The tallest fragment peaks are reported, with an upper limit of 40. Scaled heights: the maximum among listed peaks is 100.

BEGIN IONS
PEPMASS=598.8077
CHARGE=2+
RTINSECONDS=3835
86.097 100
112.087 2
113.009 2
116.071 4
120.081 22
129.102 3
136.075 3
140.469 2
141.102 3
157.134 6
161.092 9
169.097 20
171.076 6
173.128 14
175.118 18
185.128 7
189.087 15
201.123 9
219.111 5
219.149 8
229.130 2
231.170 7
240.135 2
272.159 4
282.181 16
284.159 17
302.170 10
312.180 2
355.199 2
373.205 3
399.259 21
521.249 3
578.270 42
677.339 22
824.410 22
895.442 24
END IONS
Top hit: TSIAFVGGMSAR, 0.99
PTMs: none | Calculated monoisotopic mass: 1195.6019 Da | Mass error: -0.9 ppm | Bond coverage: 7 of 11 | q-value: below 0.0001 | Observed mass: 1195.601 Da | Order not shown by the fragments: T1-S2, G8-A11
Ion assignments:
imm(L/I) 86.097
y6 578.270
y9 895.442
y7 677.339
imm(F) 120.081
y8 824.410
y1 175.118
b3-H2O 284.159
b2 189.087
int(SI-CO) 173.128
b3 302.170
int(SI) 201.123
a2 161.092
int(IA) 185.128
int(IA-CO) 157.134
b2-H2O 171.076
int(AF) 219.111
int(SIA) 272.159
y5 521.249
b4 373.205
b4-H2O 355.199
y2-NH3 229.130
imm(R-NH3) 112.087

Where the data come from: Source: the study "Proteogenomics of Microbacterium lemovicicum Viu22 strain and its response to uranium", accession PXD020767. In terms of species, the sample is from Microbacterium sp. LEw-1055. Experimental condition: strain: Viu22. The proteins were cleaved with trypsin. Spectra were acquired on Q Exactive HF.